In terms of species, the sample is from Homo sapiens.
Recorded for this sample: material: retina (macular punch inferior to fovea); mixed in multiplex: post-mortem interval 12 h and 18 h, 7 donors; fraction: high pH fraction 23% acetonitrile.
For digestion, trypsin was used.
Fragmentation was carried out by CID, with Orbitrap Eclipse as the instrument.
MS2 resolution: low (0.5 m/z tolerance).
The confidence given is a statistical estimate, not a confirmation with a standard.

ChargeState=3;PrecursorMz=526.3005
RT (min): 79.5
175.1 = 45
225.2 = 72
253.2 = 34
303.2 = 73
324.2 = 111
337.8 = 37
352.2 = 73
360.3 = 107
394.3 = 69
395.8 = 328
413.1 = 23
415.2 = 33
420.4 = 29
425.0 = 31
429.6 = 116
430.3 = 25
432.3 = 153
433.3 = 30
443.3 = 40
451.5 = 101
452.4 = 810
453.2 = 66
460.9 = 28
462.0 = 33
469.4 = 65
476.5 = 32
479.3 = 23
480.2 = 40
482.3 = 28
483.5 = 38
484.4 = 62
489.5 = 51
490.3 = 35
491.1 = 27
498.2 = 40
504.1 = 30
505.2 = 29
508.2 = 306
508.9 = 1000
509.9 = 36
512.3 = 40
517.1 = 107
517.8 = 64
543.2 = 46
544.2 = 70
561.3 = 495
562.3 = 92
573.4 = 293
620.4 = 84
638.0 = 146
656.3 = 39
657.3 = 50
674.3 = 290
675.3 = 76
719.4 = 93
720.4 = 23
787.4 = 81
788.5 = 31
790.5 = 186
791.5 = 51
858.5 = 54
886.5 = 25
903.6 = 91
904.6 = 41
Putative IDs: {"(tmtpro)-DSLVALLEEQR": 0.99}
Formula: C62[13C]7H118N16[15N]2O23 | Error: +0.2 ppm | Bonds covered: 8 of 10 | Source protein: [F-actin]-monooxygenase MICAL3 (MICAL3, Q7RTP6) | Position in protein: 1968-1978 | Precursor neutral mass: 1575.880 Da | Order not shown by the fragments: D1-L3
Identified fragments: 175.1 (y(1)+) | 303.2 (y(2)+) | 337.8 (y(5)++) | 360.3 (b(4)++) | 394.3 (y(6)++) | 395.8 (b(5)++) | 415.2 (y(3)-NH3+) | 429.6 (y(7)++) | 432.3 (y(3)+) | 433.3 (y(3)+ isotope) | 452.4 (b(6)++) | 508.9 (b(7)++) | 543.2 (y(4)-H2O+) | 544.2 (y(4)-NH3+) | 561.3 (y(4)+) | 562.3 (y(4)+ isotope) | 573.4 (b(8)++) | 620.4 (b(3)+) | 638.0 (b(9)++) | 674.3 (y(5)+) | 675.3 (y(5)+ isotope) | 719.4 (b(4)+) | 720.4 (b(4)+ isotope) | 787.4 (y(6)+) | 788.5 (y(6)+ isotope) | 790.5 (b(5)+) | 791.5 (b(5)+ isotope) | 858.5 (y(7)+) | 903.6 (b(6)+) | 904.6 (b(6)+ isotope)